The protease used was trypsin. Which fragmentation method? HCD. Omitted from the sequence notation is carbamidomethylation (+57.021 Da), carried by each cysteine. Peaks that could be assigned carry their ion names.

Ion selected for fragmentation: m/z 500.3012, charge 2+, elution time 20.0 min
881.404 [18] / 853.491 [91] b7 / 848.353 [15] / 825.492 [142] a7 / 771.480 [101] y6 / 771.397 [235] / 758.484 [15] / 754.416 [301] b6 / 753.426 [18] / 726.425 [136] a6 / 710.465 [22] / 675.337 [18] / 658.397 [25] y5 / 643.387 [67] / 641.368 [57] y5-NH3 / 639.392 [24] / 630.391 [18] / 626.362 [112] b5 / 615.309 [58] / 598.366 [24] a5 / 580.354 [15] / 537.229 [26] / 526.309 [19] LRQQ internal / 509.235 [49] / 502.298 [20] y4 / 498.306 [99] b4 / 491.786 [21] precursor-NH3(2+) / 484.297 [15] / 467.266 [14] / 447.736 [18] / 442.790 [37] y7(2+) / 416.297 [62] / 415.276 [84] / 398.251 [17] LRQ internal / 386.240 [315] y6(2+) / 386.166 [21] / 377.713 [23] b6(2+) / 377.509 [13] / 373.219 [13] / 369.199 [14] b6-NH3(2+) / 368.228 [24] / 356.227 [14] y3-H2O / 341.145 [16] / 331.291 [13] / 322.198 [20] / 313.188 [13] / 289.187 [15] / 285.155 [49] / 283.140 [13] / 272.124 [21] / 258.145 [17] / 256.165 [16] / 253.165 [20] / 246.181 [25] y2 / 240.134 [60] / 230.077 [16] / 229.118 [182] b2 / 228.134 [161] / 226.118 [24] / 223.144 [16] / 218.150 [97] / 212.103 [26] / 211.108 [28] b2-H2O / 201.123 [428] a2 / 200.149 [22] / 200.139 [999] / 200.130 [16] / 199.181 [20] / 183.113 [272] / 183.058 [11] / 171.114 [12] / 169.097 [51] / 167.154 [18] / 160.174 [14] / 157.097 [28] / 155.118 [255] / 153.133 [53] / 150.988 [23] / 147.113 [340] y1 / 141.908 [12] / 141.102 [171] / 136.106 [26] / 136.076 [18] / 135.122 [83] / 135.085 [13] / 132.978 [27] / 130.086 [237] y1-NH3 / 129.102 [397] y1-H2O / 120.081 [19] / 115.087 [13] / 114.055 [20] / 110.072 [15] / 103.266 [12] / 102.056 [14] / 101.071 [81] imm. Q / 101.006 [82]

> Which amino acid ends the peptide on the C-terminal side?
It is lysine (K).

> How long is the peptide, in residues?
The peptide is 8 residues long.

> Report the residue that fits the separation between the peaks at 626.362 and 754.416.
The peaks are 128.054 apart, matching glutamine (Q) with residue mass 128.059.

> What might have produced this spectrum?
1. DLLRQQVK (confident)
Probably mixed in: NIGVDNPAAK, charge 2, m/z 499.77; its peaks: y2 218.150, b2 228.134, b3 285.155, y3 289.187, y6 615.309, y8 771.397